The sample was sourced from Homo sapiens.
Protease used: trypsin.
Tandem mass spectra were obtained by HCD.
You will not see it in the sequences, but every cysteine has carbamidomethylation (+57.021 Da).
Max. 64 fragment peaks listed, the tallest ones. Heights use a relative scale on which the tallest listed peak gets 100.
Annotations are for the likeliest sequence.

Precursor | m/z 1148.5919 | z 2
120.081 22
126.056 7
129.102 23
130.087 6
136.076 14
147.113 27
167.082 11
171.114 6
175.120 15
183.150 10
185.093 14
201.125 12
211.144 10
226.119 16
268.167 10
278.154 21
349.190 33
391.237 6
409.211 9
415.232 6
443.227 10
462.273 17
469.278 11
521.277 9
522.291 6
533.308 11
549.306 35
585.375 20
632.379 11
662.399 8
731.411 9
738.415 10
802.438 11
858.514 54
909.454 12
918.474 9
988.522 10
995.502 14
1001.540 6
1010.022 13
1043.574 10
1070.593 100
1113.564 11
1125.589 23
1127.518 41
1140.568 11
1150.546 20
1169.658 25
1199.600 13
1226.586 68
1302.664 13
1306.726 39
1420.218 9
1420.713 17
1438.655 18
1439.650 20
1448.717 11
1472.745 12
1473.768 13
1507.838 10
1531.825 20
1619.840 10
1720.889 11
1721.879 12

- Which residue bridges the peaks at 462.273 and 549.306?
  The gap equals 87.033 and corresponds to serine (S), which has a residue mass of 87.032.

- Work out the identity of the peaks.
  y(1) 147.11; y(2) 278.15; y(3) 349.19; y(4) 462.27; y(5) 549.31; y(6) 662.40; y(8) 858.51; y(10) 1070.59; y(11) 1169.66; y(12) 1306.73; b(5) 443.23; b(11) 1127.52; b(12) 1226.59; b(14) 1438.66; b(20)^2+ 1010.02; y(1)-18 129.10; y(1)-17 130.09; y(17)-18^2+ 918.47; b(18)-17^2+ 909.45; a(5) 415.23; GL internal 171.11; LS internal 201.13; VPDP internal 409.21; PDPVI internal 522.29; b(14) iso1 1439.65

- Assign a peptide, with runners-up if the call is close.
  ANSGLSMESIHVPDPVISIAMK
Confidence in the match: 99%

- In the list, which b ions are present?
  b5, b11, b12, b14 and b20.